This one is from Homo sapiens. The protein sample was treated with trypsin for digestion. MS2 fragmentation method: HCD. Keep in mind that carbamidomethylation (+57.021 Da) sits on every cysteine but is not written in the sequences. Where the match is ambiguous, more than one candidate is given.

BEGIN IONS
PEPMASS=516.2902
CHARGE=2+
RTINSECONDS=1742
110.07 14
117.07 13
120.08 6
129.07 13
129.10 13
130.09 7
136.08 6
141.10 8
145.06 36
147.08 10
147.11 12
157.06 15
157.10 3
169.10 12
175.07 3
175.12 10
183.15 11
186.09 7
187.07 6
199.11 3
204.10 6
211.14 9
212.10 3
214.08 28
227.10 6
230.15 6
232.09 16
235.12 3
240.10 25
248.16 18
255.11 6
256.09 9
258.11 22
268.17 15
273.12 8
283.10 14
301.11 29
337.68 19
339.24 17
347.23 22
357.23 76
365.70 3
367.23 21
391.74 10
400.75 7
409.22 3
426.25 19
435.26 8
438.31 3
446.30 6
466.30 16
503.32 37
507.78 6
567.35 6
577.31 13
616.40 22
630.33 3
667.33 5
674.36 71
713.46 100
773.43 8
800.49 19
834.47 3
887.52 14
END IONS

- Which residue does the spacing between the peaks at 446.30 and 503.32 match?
  The peaks are 57.02 apart, matching glycine (G) with residue mass 57.02.

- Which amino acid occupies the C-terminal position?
  Lysine, written K.

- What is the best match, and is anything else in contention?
  SGSSPLGVVTK
Confidence: near certain

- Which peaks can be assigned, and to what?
  117.07 -> a2; 129.10 -> y1-18; 130.09 -> y1-17; 145.06 -> b2; 147.08 -> int. SS-28; 147.11 -> y1; 157.06 -> int. SS-18; 157.10 -> int. GV; 175.07 -> int. SS; 183.15 -> int. PL-28; 204.10 -> a3; 211.14 -> int. PL; 214.08 -> b3-18; 230.15 -> y2-18; 232.09 -> b3; 248.16 -> y2; 268.17 -> int. PLG; 301.11 -> b4-18; 347.23 -> y3; 357.23 -> y7^2; 367.23 -> int. PLGV; 391.74 -> y8-18^2; 400.75 -> y8^2; 435.26 -> y9-18^2; 446.30 -> y4; 466.30 -> int. PLGVV; 503.32 -> y5; 507.78 -> precursor-17^2; 567.35 -> int. PLGVVT; 616.40 -> y6; 667.33 -> b8-18; 713.46 -> y7; 800.49 -> y8; 887.52 -> y9

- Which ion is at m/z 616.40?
  The peak at m/z 616.40 belongs to y6, i.e. the last 6 residues (LGVVTK), charge 1+.

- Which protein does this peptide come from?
  Zinc finger protein 516 (ZNF516, Q92618), residues 849 to 859.

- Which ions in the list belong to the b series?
  b2 and b3.

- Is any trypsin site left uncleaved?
  There are none.